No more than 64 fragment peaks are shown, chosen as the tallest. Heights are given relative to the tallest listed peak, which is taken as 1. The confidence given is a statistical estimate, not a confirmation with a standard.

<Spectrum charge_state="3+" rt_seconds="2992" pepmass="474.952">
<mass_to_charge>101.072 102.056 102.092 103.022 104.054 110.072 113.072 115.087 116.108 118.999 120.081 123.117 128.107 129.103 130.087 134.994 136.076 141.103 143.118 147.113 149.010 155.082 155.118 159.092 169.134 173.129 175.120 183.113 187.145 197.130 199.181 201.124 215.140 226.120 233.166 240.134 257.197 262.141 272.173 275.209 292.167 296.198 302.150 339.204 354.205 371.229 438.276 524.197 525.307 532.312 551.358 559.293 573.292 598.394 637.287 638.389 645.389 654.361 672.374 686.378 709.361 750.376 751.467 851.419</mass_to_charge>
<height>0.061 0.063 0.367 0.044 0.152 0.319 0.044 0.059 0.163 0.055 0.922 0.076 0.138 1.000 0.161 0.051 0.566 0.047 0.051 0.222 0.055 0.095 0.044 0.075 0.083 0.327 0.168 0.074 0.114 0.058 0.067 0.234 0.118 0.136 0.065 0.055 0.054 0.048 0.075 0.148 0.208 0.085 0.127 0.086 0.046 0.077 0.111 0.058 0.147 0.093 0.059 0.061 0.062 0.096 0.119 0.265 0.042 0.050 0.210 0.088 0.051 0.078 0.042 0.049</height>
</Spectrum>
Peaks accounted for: 147.113 (y1), 275.209 (y2), 438.276 (y3), 551.358 (y4), 638.389 (y5), 751.467 (y6), 371.229 (b3), 525.307 (b5), 672.374 (b6), 129.103 (y1-H2O), 130.087 (y1-NH3), 257.197 (y2-H2O), 240.134 (b2-H2O), 354.205 (b3-NH3), 654.361 (b6-H2O), 302.150 (PGF internal), 102.056 (imm(E)), 120.081 (imm(F)), 136.076 (imm(Y))
Shortlist:
1. KEIPGFISLYKK, almost certain
PTMs: none | Formula: C69H111N15O17 | Bond coverage: 8 of 11 | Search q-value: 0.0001 | From protein: Similar to thioredoxin-like protein (tlpA, Q1PWV9) | Protein positions: 70-81 | Neutral mass: 1421.834 Da | Order not shown by the fragments: K1-I3, P4-G5

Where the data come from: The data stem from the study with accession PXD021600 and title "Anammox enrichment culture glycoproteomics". The study's record names Candidatus Kuenenia stuttgartensis and Candidatus Brocadia sapporoensis. Peptides were generated by digestion with trypsin. Fragment spectra were generated by HCD and measured on Q Exactive.